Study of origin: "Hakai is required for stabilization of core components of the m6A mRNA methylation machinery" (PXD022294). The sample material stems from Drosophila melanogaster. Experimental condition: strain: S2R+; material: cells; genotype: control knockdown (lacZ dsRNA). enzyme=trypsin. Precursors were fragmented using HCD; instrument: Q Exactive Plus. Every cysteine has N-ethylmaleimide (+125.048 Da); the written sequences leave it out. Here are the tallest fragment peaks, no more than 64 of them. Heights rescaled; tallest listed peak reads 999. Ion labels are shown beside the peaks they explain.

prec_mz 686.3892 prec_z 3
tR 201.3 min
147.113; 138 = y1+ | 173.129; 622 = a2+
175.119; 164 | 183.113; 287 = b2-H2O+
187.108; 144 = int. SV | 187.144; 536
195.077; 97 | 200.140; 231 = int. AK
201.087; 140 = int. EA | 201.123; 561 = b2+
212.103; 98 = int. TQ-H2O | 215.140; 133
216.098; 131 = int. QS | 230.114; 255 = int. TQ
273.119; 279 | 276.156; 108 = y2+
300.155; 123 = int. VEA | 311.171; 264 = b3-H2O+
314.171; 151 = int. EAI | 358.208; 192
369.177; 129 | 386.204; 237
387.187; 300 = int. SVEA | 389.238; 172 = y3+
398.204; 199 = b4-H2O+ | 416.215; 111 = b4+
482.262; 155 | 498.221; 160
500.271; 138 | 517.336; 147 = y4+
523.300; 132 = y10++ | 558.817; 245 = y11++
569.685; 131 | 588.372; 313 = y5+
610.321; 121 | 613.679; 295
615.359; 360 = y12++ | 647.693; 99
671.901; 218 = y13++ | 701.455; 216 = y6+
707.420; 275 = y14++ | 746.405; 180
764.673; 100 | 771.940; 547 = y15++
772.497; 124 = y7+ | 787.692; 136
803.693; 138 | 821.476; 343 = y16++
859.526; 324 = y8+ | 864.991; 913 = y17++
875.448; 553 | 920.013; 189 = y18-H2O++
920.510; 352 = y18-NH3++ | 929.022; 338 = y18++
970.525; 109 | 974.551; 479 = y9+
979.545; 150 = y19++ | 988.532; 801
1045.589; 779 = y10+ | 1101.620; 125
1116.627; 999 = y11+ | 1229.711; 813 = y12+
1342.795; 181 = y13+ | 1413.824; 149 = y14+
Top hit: VTQSVEAILAADSAIAKLEK, 0.99
Mods: none | Formula: C90H157N23O31 | Calculated monoisotopic mass: 2056.1416 Da | Intensity explained: 72% | Backbone bonds with an ion: 19 of 19 | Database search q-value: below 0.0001
Probably mixed in: ASNILEDLETLR, 2+, precursor 687.37. Ions: y1+ 175.119, b3+ 273.119, b4+ 386.204, y6+ 746.405, y7+ 875.448, y8+ 988.532, y9+ 1101.620